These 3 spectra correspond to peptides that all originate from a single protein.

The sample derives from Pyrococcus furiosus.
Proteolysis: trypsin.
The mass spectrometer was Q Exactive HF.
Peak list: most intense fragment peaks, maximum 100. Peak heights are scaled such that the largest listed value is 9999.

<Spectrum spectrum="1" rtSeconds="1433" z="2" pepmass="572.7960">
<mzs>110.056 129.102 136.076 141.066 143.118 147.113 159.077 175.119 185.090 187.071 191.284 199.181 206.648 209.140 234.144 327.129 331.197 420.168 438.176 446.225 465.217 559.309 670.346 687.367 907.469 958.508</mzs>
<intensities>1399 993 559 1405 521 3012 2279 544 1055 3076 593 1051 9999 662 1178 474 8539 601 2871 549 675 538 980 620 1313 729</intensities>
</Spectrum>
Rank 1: GETGIQLDPSK
Confidence: very high, 99%
Marked peaks: 147.113: y1, 234.144: y2, 331.197: y3, 446.225: y4, 559.309: y5, 687.367: y6, 187.071: b2, 129.102: y1-H2O, 670.346: y6-NH3, 327.129: b4-H2O, 159.077: a2, 185.090: int(PS)

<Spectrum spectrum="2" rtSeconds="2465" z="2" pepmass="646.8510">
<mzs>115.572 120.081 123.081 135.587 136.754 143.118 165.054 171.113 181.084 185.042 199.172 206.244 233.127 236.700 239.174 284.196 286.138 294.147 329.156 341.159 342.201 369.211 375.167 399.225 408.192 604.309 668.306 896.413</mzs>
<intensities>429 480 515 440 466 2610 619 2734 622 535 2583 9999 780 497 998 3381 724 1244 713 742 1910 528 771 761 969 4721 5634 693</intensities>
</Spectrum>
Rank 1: GLIIDIPYNM(+15.99)K
Confidence: very high, 99%
Marked peaks: 294.147: y2, 408.192: y3, 668.306: y5, 896.413: y7, 171.113: b2, 284.196: b3, 604.309: y5-CH4SO, 143.118: a2, 342.201: int(IID), 375.167: int(PYN)

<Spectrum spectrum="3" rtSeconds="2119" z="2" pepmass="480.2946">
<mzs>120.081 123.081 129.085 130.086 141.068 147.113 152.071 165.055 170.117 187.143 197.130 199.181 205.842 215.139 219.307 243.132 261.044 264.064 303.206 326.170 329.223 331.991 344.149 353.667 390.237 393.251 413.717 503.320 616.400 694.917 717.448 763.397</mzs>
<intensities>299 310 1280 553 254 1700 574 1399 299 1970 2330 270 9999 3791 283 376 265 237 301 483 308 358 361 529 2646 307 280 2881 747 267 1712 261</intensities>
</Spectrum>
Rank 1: EITLLSGVK
Confidence: very high, 99%
Marked peaks: 147.113: y1, 303.206: y3, 390.237: y4, 503.320: y5, 616.400: y6, 717.448: y7, 243.132: b2, 130.086: y1-NH3, 326.170: b3-H2O, 215.139: a2

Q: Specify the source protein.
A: Hypothetical oligopeptide transport system permease protein appc (PF0192, Q8U497).

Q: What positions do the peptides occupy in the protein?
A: GLIIDIPYNMK (97-107), EITLLSGVK (143-151), GETGIQLDPSK (176-186).

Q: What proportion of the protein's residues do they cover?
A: The coverage comes to 31 of 474 residues, or 7%.